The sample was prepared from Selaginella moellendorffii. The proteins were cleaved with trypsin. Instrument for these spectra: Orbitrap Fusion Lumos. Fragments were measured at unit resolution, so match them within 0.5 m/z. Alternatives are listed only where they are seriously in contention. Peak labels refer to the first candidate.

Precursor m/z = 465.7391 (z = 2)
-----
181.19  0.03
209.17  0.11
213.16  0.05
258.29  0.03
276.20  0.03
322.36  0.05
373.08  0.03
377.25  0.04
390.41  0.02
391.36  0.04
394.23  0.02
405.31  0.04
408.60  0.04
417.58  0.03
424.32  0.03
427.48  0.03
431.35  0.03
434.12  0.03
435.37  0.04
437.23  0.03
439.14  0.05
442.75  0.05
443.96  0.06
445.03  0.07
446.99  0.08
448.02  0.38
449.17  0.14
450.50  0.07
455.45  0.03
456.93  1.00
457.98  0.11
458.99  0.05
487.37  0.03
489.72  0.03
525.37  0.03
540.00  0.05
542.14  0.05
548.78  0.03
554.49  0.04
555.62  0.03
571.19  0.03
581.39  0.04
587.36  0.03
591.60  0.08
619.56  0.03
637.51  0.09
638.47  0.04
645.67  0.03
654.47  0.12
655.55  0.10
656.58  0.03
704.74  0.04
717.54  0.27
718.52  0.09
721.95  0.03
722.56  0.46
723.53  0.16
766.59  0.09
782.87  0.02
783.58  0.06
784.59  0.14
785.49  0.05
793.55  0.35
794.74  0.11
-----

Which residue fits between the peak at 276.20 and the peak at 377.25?
The interval measures 101.05 and matches threonine (T), residue mass 101.05.

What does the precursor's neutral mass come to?
The calculation (m/z − 1.00728) × 2 returns 929.464 Da.

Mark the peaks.
181.19 = a2, 209.17 = b2, 258.29 = y2-H2O, 276.20 = y2, 322.36 = b3-H2O, 377.25 = y3, 456.93 = prec-H2O++, 554.49 = b5, 591.60 = y5, 637.51 = b6-H2O, 638.47 = b6-H2O M+1, 722.56 = y6, 723.53 = y6 M+1, 766.59 = b7-H2O, 784.59 = b7, 785.49 = b7 M+1, 793.55 = y7, 794.74 = y7 M+1

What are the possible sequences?
  HAMTLTEK: 0.99

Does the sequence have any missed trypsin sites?
None present.

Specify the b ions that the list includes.
b2, b5 and b7.